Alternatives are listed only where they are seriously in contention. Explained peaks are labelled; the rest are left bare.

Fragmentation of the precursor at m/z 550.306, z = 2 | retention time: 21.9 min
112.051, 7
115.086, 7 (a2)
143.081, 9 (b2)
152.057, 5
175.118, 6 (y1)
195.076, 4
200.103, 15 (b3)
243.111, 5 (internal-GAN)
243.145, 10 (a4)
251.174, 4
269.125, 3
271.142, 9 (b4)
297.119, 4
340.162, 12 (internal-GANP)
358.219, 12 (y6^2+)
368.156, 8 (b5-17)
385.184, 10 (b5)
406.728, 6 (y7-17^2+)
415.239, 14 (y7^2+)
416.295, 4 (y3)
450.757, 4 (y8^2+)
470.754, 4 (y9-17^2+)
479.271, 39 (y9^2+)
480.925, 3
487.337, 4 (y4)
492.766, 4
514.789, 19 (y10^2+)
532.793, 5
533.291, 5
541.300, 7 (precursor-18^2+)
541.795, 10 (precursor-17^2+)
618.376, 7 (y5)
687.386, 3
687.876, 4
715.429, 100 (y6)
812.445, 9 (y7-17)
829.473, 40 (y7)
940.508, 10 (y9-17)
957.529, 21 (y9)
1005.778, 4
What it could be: {"AAGANPMALKR": 0.99}
Molecular formula: C46H82N16O13S; Theoretical neutral mass: 1098.5968 Da; Backbone bonds with an ion: 9 of 10; Source protein: Chaperonin GroEL (groEL2, A0A0D8FX83); Location: 107-117; Organism: Ferrimicrobium acidiphilum; Observed mass: 1098.597 Da; Specificity: one end was not made by the enzyme

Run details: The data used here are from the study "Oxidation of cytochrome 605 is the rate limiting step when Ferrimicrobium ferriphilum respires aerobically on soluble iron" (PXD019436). Sampled organism(s): Ferrimicrobium acidiphilum DSM 19497. Sample conditions: strain: DSM 19497; material: cells. Proteolysis was carried out with trypsin. Instrument = Orbitrap Fusion; fragmentation = HCD.